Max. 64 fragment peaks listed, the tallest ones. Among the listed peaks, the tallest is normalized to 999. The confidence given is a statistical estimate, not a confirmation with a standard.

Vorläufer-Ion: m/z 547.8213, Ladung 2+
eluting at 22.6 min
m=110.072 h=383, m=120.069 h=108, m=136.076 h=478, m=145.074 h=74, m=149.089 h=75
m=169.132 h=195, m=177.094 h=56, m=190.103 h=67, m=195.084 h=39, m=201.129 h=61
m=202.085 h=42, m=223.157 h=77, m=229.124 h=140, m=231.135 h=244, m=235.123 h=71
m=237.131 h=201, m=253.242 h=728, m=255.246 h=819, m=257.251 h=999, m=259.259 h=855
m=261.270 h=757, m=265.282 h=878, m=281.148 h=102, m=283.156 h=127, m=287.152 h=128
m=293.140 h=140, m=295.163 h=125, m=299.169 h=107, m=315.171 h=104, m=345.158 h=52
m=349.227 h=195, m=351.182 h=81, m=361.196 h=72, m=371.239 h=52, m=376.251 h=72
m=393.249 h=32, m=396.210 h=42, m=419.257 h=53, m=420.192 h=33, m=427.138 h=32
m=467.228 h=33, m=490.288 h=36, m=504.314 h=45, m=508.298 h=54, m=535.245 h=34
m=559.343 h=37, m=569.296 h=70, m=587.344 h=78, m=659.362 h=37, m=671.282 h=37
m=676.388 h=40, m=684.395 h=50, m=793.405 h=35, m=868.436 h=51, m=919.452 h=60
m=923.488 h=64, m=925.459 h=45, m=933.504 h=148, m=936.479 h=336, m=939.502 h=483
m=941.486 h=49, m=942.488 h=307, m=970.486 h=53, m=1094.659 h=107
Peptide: (tmtpro)-NPAHPVR (85%)
Formula: C42[13C]7H80N14[15N]2O12; Calculated mass: 1093.6317 Da; Precursor mass error: -3.3 ppm; Matched intensity: 7%; Precursor neutral mass: 1093.628 Da; Residues the ladder does not order: P2-A3, P5-R7
Peak identities:
m=110.072 h=383 "immonium H", m=120.069 h=108 "?", m=136.076 h=478 "?", m=145.074 h=74 "?", m=149.089 h=75 "?"
m=169.132 h=195 "?", m=177.094 h=56 "?", m=190.103 h=67 "?", m=195.084 h=39 "?", m=201.129 h=61 "?"
m=202.085 h=42 "?", m=223.157 h=77 "?", m=229.124 h=140 "?", m=231.135 h=244 "?", m=235.123 h=71 "?"
m=237.131 h=201 "?", m=253.242 h=728 "?", m=255.246 h=819 "?", m=257.251 h=999 "?", m=259.259 h=855 "?"
m=261.270 h=757 "?", m=265.282 h=878 "?", m=281.148 h=102 "?", m=283.156 h=127 "?", m=287.152 h=128 "?"
m=293.140 h=140 "?", m=295.163 h=125 "?", m=299.169 h=107 "?", m=315.171 h=104 "?", m=345.158 h=52 "?"
m=349.227 h=195 "?", m=351.182 h=81 "?", m=361.196 h=72 "?", m=371.239 h=52 "y3", m=376.251 h=72 "?"
m=393.249 h=32 "?", m=396.210 h=42 "?", m=419.257 h=53 "b1", m=420.192 h=33 "?", m=427.138 h=32 "?"
m=467.228 h=33 "?", m=490.288 h=36 "y4-18", m=504.314 h=45 "?", m=508.298 h=54 "y4", m=535.245 h=34 "?"
m=559.343 h=37 "?", m=569.296 h=70 "?", m=587.344 h=78 "b3", m=659.362 h=37 "y6-17", m=671.282 h=37 "?"
m=676.388 h=40 "y6", m=684.395 h=50 "?", m=793.405 h=35 "?", m=868.436 h=51 "?", m=919.452 h=60 "?"
m=923.488 h=64 "?", m=925.459 h=45 "?", m=933.504 h=148 "?", m=936.479 h=336 "?", m=939.502 h=483 "?"
m=941.486 h=49 "?", m=942.488 h=307 "?", m=970.486 h=53 "?", m=1094.659 h=107 "?"

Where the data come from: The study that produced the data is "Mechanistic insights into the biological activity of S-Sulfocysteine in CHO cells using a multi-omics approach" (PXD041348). The sample analysed here came from Cricetulus griseus. The sample: run type: fraction series; strain: CHO-K1 GS; material: cells; extract: tryptic peptides, high pH reversed-phase fraction; fraction: fraction 2. Proteins were subjected to digestion with trypsin. The mass spectrometer used for acquisition was timsTOF Pro.